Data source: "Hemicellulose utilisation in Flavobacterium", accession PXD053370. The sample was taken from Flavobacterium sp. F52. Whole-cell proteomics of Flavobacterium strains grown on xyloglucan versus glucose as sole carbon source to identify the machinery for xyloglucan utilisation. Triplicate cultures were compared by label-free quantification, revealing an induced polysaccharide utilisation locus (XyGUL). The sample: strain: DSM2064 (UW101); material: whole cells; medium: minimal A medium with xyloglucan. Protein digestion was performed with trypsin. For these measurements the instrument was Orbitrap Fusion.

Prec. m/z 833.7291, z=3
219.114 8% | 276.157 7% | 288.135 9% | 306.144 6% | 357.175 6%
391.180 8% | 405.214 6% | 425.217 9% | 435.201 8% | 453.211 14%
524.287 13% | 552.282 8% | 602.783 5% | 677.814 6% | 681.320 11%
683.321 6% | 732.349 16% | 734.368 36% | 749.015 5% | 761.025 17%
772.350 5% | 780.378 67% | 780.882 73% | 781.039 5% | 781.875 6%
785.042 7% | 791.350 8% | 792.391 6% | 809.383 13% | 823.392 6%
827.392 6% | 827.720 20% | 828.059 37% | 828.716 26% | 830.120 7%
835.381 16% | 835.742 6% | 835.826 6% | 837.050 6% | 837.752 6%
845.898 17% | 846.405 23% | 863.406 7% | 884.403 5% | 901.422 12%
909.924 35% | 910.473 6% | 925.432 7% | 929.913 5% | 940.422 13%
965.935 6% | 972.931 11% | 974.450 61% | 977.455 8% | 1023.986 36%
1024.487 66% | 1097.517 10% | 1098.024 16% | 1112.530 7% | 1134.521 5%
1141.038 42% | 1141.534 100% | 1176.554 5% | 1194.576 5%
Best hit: FASFVEQMPDEKLNEPFVDEK
Assignment confidence: 99%
Modifications: none
Elemental formula: C113H167N25O37S
Theoretical neutral mass: 2498.1675 Da
Precursor error: -0.8 ppm
Explained intensity: 80%
Bonds covered: 13 of 20
Neutral mass: 2498.165 Da
Order taken from the database: P9-L13, P16-V18, E20-K21
Fragment matches: 219.114 b2, 276.157 y2, 288.135 b3-H2O, 306.144 b3, 357.175 internal-VEQ, 391.180 y3, 405.214 internal-ASFV, 425.217 a4, 435.201 b4-H2O, 453.211 b4, 524.287 a5, 552.282 b5, 681.320 b6, 734.368 y6, 761.025 y19+++, 780.378 y13++, 780.882 y13++ iso1, 809.383 b7, 827.720 precursor-H2O+++, 828.059 precursor-NH3+++, 845.898 y14++, 846.405 y14++ iso1, 863.406 y7, 901.422 y15-NH3++, 909.924 y15++, 940.422 b8, 965.935 y16-NH3++, 974.450 y16++, 977.455 y8, 1023.986 y17++, 1024.487 y17++ iso1, 1097.517 y18++, 1098.024 y18++ iso1, 1141.038 y19++, 1141.534 y19++ iso1, 1176.554 y20++